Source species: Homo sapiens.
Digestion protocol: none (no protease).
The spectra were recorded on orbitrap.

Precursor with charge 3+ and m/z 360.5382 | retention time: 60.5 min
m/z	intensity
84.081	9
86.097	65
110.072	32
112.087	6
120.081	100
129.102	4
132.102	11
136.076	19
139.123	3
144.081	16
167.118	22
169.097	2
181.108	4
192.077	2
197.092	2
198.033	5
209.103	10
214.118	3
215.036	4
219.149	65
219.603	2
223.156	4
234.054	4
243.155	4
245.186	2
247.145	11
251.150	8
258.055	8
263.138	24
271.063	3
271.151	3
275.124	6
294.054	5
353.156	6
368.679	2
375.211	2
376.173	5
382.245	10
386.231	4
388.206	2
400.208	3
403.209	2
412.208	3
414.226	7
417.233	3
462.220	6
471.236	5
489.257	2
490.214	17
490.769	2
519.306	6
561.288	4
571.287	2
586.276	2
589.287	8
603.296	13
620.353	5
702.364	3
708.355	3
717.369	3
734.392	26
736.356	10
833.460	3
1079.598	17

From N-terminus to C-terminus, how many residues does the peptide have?
It has 9 residues.

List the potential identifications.
VFVNTHHIL - 99%

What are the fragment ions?
132.102 y(1)
245.186 y(2)
382.245 y(3)
519.306 y(4)
620.353 y(5)
734.392 y(6)
833.460 y(7)
417.233 y(7) 2+
490.769 y(8) 2+
247.145 b(2)
717.369 y(6)-NH3
219.149 a(2)
1079.598 precursor
214.118 int(VN)
223.156 int(HI-CO)
251.150 int(HI)
275.124 int(HH)
353.156 int(NTH)
376.173 int(THH)
388.206 int(HHI)
489.257 int(THHI)
490.214 int(NTHH)
86.097 L/I immonium
110.072 H immonium
120.081 F immonium

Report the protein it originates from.
N-acetyllactosaminide beta-1,3-N-acetylglucosaminyltransferase 2 (B3GNT2, Q9NY97), residues 248 to 256.

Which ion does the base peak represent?
What appears at m/z 120.081 is F immonium, namely the immonium ion of phenylalanine.

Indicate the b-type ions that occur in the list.
b2.